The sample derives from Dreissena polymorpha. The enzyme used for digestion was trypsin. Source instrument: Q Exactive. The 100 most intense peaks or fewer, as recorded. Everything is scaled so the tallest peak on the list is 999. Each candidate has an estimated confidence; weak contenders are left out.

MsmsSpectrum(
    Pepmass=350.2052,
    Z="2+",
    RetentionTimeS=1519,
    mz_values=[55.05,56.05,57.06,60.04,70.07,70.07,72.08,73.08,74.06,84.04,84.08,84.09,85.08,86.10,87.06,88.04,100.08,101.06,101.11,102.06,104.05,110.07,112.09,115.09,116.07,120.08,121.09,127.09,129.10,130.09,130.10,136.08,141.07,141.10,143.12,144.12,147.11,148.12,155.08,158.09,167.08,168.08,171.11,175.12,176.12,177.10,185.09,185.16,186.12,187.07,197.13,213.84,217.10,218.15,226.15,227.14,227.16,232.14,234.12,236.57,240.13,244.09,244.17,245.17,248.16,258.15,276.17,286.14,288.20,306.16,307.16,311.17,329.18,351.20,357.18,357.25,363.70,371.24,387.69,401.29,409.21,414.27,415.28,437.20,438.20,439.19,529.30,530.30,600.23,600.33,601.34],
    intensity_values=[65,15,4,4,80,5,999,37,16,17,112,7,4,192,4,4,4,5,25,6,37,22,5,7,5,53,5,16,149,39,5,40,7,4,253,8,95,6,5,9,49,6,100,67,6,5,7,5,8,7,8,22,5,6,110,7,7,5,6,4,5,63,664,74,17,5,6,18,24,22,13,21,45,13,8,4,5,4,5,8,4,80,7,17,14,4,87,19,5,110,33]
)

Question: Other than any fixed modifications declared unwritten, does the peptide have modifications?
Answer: No, there is none to report.

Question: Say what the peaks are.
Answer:
mz,ion
147.11,y1
244.17,y2
357.25,y3
414.27,y4
529.30,y5
600.33,y6
171.11,b2
286.14,b3
129.10,y1-H2O
130.09,y1-NH3
226.15,y2-H2O
227.14,y2-NH3
143.12,a2
258.15,a3
187.07,internal AD
244.09,internal ADG
357.18,internal ADGL
70.07,P immonium
72.08,V immonium
84.08,K-NH3 immonium
86.10,L/I immonium
88.04,D immonium
101.11,K immonium
73.08,V immonium iso1
85.08,K-NH3 immonium iso1
144.12,a2 iso1
148.12,y1 iso1
227.16,y2-H2O iso1
245.17,y2 iso1
415.28,y4 iso1
530.30,y5 iso1
601.34,y6 iso1

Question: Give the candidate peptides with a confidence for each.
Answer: VADGLPK [secure]